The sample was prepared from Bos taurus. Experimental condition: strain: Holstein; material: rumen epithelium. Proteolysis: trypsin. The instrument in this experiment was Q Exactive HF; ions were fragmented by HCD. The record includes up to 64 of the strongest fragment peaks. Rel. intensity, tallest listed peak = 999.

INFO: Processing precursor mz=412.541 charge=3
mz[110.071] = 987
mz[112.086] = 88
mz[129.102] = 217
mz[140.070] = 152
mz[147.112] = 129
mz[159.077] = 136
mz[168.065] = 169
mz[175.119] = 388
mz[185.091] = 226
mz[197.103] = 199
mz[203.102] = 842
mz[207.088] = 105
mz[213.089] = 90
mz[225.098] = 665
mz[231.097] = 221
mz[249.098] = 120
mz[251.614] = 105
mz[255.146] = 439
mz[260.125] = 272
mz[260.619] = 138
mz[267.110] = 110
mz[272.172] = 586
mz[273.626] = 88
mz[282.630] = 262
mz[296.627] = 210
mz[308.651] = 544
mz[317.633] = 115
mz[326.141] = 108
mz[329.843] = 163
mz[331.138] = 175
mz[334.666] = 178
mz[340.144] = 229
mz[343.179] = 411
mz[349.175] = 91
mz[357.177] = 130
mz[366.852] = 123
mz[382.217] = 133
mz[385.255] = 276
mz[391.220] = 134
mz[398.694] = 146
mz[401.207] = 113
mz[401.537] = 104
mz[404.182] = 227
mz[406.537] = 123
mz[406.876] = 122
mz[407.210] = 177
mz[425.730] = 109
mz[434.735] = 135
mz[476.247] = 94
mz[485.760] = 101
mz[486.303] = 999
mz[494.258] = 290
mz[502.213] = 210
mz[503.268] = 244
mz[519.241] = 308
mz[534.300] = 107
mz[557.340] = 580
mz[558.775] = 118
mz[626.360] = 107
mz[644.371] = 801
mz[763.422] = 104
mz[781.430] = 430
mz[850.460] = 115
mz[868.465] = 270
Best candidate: TEHSHSATLPR (99%)
Molecular formula: C51H82N18O18; Bonds covered: 9 of 10; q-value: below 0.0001; Protein match: Integrin beta (ITGB4, E1B864); Position in protein: 1491-1501; Protein's organism: Bos taurus; Precursor neutral mass: 1234.601 Da
Ion assignments:
110.07: H immonium
112.09: R-NH3 immonium
159.08: internal-SA
175.12: y1
197.10: internal-HS-CO
203.10: a2
207.09: internal-HS-H2O
213.09: b2-H2O
225.10: internal-HS
231.10: b2
249.10: internal-EH-H2O
255.15: y2-NH3
260.13: internal-SAT
267.11: internal-EH
272.17: y2
296.63: b5^2+
331.14: b6-H2O^2+
340.14: b6^2+
382.22: y7-H2O^2+
385.26: y3
391.22: y7^2+
406.54: precursor-H2O^3+
425.73: y8-H2O^2+
434.74: y8^2+
486.30: y4
494.26: y9-H2O^2+
503.27: y9^2+
557.34: y5
558.78: y10-H2O^2+
626.36: y6-H2O
644.37: y6
763.42: y7-H2O
781.43: y7
850.46: y8-H2O
868.47: y8